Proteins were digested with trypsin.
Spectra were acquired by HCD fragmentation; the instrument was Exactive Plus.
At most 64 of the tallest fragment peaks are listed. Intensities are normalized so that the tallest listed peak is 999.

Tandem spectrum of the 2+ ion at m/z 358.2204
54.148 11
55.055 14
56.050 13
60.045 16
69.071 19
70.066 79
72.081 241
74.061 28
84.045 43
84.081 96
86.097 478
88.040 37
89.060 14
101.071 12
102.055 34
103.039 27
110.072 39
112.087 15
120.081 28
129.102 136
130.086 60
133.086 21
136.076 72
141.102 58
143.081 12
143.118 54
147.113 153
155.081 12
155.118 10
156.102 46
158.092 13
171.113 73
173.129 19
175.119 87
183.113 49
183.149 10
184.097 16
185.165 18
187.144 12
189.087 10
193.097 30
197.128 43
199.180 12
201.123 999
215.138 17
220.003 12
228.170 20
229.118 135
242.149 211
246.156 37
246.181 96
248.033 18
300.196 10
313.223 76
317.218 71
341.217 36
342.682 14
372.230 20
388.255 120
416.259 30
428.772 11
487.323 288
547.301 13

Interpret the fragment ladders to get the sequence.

With m/z 358.2204 and charge 2+, the precursor has a neutral mass of 714.426 Da.

Reading the y ions from the C-terminus, with water plus a proton (19.018) as the start:
y1 147.113: +128.095 = K
y2 246.181: +99.068 = V
y3 317.218: +71.037 = A
y4 388.255: +71.037 = A
y5 487.323: +99.068 = V
Whole peptide (MH+) minus the last y ion: 228.11 = a gap consistent with D + L/I, or E + V, or M + P

From these steps alone: <gap 228.11>VAAVK.

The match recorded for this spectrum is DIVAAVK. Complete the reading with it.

Gap 228.11 -> DI (228.111)
Whole peptide: calculated 714.428 Da, measured 714.426.

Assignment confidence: 0.99
Explained peaks: 201.12: a2, 86.10: imm. L/I, 487.32: y5, 72.08: imm. V, 242.15: int. VAA, 147.11: y1, 129.10: y1-H2O, 229.12: b2, 388.26: y4, 246.18: y2, 84.08: imm. K-NH3, 171.11: int. VA, 317.22: y3, 130.09: y1-NH3, 143.12: int. VA-CO, 88.04: a1, 341.22: int. VAAV, 228.17: y2-H2O, 143.08: int. AA